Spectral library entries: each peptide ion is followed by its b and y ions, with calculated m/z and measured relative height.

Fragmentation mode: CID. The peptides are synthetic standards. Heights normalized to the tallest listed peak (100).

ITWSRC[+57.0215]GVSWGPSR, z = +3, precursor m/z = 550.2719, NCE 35
```
(175.1190 1) = y1
(180.1055 1) = y3²⁺
(215.1390 7) = b2
(262.1510 1) = y2
(301.6559 3) = y5²⁺
(322.6794 1) = b5²⁺
(345.1719 7) = y6²⁺
(359.2037 12) = y3
(394.7061 1) = y7²⁺
(401.2183 1) = b3
(402.6947 1) = b6²⁺
(416.2252 29) = y4
(423.2169 1) = y8²⁺
(431.2054 2) = b7²⁺
(480.7396 21) = b8²⁺
(488.2504 2) = b4
(503.2322 2) = y9²⁺
(524.2557 14) = b9²⁺
(581.2827 3) = y10²⁺
(602.3045 13) = y5
(617.2953 14) = b10²⁺
(624.7988 13) = y11²⁺
(644.3515 3) = b5
(645.8060 9) = b11²⁺
(689.3365 22) = y6
(694.3324 1) = b12²⁺
(717.8384 100) = y12²⁺
(737.8484 3) = b13²⁺
(768.3622 18) = y13²⁺
(788.4050 1) = y7
(804.3821 1) = b6
(845.4265 1) = y8
(861.4036 1) = b7
(960.4720 7) = b8
(1005.4571 1) = y9
(1047.5040 3) = b9
(1161.5582 1) = y10
(1233.5834 1) = b10
(1290.6049 1) = b11
```

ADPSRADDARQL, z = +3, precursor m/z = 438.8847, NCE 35
```
(187.0713 16) = b2
(244.1530 1) = y4²⁺
(260.1605 1) = y2
(264.1323 1) = b5²⁺
(284.1241 1) = b3
(299.6508 1) = b6²⁺
(301.6665 1) = y5²⁺
(357.1643 1) = b7²⁺
(359.1799 1) = y6²⁺
(371.1561 4) = b4
(394.6985 1) = y7²⁺
(416.2616 1) = y3
(450.1963 1) = b9²⁺
(472.7491 1) = y8²⁺
(487.2987 1) = y4
(516.2651 3) = y9²⁺
(527.2573 1) = b5
(528.2469 1) = b10²⁺
(564.7914 100) = y10²⁺
(592.2762 1) = b11²⁺
(598.2944 1) = b6
(602.3256 1) = y5
(622.3049 2) = y11²⁺
(713.3213 1) = b7
(717.3526 1) = y6
(788.3897 1) = y7
(828.3483 1) = b8
```

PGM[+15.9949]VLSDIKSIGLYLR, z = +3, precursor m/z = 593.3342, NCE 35
```
(175.1190 1) = y1
(226.1368 1) = y3²⁺
(282.6788 1) = y4²⁺
(288.2030 2) = y2
(302.1169 9) = b3
(311.1896 1) = y5²⁺
(367.7316 1) = y6²⁺
(401.1853 9) = b4
(411.2476 1) = y7²⁺
(451.2664 10) = y3
(475.2951 23) = y8²⁺
(479.2573 3) = b9²⁺
(514.2694 16) = b5
(522.7733 20) = b10²⁺
(531.8372 100) = y9²⁺
(564.3504 9) = y4
(579.3154 4) = b11²⁺
(601.3014 3) = b6
(607.8261 1) = b12²⁺
(621.3719 46) = y5
(632.8666 20) = y11²⁺
(664.3682 1) = b13²⁺
(689.4086 33) = y12²⁺
(716.3284 66) = b7
(734.4559 16) = y6
(738.9429 30) = y13²⁺
(745.8998 1) = b14²⁺
(802.4418 3) = b15²⁺
(812.4606 22) = y14²⁺
(821.4880 62) = y7
(829.4124 15) = b8
(840.9713 36) = y15²⁺
(949.5829 4) = y8
(957.5074 7) = b9
(1044.5394 1) = b10
(1062.6670 1) = y9
(1157.6234 1) = b11
(1177.6940 1) = y10
(1214.6449 1) = b12
(1264.7260 1) = y11
```

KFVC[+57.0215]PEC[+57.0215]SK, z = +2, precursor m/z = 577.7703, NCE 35
```
(234.1448 3) = y2
(262.1127 1) = y4²⁺
(268.1385 1) = b4²⁺
(276.1707 8) = b2
(310.6391 1) = y5²⁺
(316.6649 1) = b5²⁺
(375.2391 11) = b3
(381.1862 1) = b6²⁺
(390.6544 4) = y6²⁺
(394.1755 15) = y3
(440.1886 1) = y7²⁺
(504.7175 1) = b8²⁺
(513.7228 5) = y8²⁺
(523.2181 4) = y4
(535.2697 14) = b4
(620.2708 57) = y5
(632.3225 1) = b5
(761.3651 14) = b6
(780.3015 57) = y6
(879.3699 74) = y7
(921.3958 7) = b7
(1008.4277 10) = b8
(1026.4384 100) = y8
```

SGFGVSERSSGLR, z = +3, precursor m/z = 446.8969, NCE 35
```
(144.6051 1) = y2²⁺
(145.0608 2) = b2
(173.1159 1) = y3²⁺
(175.1190 1) = y1
(260.1479 1) = y5²⁺
(288.2030 1) = y2
(292.1292 8) = b3
(338.1985 5) = y6²⁺
(345.2245 2) = y3
(349.1506 3) = b4
(402.7198 5) = y7²⁺
(410.7010 1) = b8²⁺
(432.2565 2) = y4
(446.2358 1) = y8²⁺
(448.2191 1) = b5
(454.2170 1) = b9²⁺
(495.7700 15) = y9²⁺
(497.7331 1) = b10²⁺
(519.2885 2) = y5
(524.2807 100) = y10²⁺
(535.2511 1) = b6
(597.8149 51) = y11²⁺
(626.3256 10) = y12²⁺
(664.2937 1) = b7
(675.3896 1) = y6
(804.4323 1) = y7
(820.3948 1) = b8
(907.4268 1) = b9
```

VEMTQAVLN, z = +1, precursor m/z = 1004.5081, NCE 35
```
(416.2504 2) = y4
(461.2065 2) = b4
(544.3090 11) = y5
(589.2650 1) = b5
(645.3566 12) = y6
(660.3021 6) = b6
(759.3705 42) = b7
(776.3971 1) = y7
(872.4546 100) = b8
```

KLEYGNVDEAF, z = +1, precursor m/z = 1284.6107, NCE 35
```
(366.1660 1) = y3
(371.2289 1) = b3
(481.1929 1) = y4
(534.2922 6) = b4
(580.2613 1) = y5
(591.3137 6) = b5
(694.3043 1) = y6
(705.3566 7) = b6
(751.3257 2) = y7
(804.4250 34) = b7
(914.3890 14) = y8
(919.4520 90) = b8
(1043.4316 5) = y9
(1048.4945 55) = b9
(1119.5317 100) = b10
(1156.5157 6) = y10
```